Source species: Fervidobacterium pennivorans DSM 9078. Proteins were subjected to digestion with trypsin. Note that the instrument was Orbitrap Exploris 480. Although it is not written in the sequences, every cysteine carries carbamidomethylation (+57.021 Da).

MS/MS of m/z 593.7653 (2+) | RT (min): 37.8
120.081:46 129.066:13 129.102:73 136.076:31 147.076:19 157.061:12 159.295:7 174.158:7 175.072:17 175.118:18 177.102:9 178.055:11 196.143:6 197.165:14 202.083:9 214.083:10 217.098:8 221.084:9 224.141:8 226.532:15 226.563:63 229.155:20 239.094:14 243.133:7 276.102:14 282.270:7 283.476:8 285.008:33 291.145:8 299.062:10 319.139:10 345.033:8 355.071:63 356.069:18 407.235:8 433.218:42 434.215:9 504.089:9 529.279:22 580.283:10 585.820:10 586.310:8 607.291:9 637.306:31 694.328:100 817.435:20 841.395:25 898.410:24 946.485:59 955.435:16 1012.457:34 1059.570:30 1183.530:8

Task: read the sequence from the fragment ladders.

Since the precursor at m/z 593.7653 has charge 2+, its neutral mass is 1185.516 Da.

In the y series, reading runs from the C-terminus and begins at water plus a proton (19.018):
y? 433.218: +414.200 = residues not identified by this step
y? 580.283: +147.065 = F
y? 637.306: +57.023 = G
y? 694.328: +57.022 = G
y? 841.395: +147.067 = F
y? 898.410: +57.015 = G
y? 955.435: +57.025 = G
y? 1012.457: +57.022 = G
Interval from the last y ion to the full peptide (MH+): 174.07 = tentatively S + S

Result: [gap 174.07]GGGFGGF[gap 414.200], incomplete where a mass is shown.

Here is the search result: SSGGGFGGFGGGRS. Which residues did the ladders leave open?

The gap of 174.07 is SS, calculated 174.064.
The gap of 414.200 is GGGRS, calculated 414.198.
The peptide's calculated mass is 1185.516 Da.

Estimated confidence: 0.99
Fragment matches: imm. F (120.081), a2 (147.076), b2-H2O (157.061), b2 (175.072), internal-SGG (202.083), b3-H2O (214.083), internal-GGGF (319.139), y5 (433.218), y6 (580.283), y7 (637.306), y8 (694.328), y9 (841.395), y10 (898.410), y11 (955.435), y12 (1012.457)